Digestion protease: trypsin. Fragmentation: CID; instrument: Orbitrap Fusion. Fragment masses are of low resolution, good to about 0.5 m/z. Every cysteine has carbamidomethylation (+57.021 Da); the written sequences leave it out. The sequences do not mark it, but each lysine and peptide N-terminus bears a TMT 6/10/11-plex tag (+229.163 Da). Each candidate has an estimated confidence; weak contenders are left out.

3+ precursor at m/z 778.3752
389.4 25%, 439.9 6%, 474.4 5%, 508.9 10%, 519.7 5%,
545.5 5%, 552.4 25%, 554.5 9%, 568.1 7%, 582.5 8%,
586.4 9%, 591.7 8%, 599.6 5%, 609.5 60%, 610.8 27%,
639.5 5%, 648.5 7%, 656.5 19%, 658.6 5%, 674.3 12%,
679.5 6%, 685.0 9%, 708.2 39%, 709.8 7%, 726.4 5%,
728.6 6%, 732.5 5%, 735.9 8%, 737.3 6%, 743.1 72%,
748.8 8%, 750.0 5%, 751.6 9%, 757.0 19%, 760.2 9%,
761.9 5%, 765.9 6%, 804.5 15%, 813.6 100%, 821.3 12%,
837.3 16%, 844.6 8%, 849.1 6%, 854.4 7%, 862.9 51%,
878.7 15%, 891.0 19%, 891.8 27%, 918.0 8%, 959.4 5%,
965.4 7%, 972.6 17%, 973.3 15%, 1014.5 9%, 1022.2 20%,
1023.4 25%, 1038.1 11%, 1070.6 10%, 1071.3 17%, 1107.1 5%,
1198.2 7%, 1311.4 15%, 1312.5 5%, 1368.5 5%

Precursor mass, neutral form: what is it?
2332.104 Da, i.e. (m/z − 1.00728) × 3.

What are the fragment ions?
389.4 y3, 552.4 y4, 609.5 y5, 708.2 y6, 837.3 y7, 965.4 y8, 1022.2 y9, 648.5 y11^2, 728.6 y12^2, 757.0 y13^2, 959.4 y16^2, 674.3 b4, 821.3 b5, 1311.4 b9, 656.5 b9^2, 1368.5 b10, 685.0 b10^2, 748.8 b11^2, 813.6 b12^2, 862.9 b13^2, 891.8 b14^2, 973.3 b15^2, 1023.4 b16^2, 804.5 b12-H2O^2, 1014.5 b16-H2O^2, 1312.5 b9 isotope

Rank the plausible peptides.
- VSEEFGCCLGQEVGYTIR (confident, 99%)

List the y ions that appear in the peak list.
y3, y4, y5, y6, y7, y8, y9, y11, y12, y13 and y16.

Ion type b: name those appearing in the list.
b4, b5, b9, b10, b11, b12, b13, b14, b15 and b16.

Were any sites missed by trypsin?
None.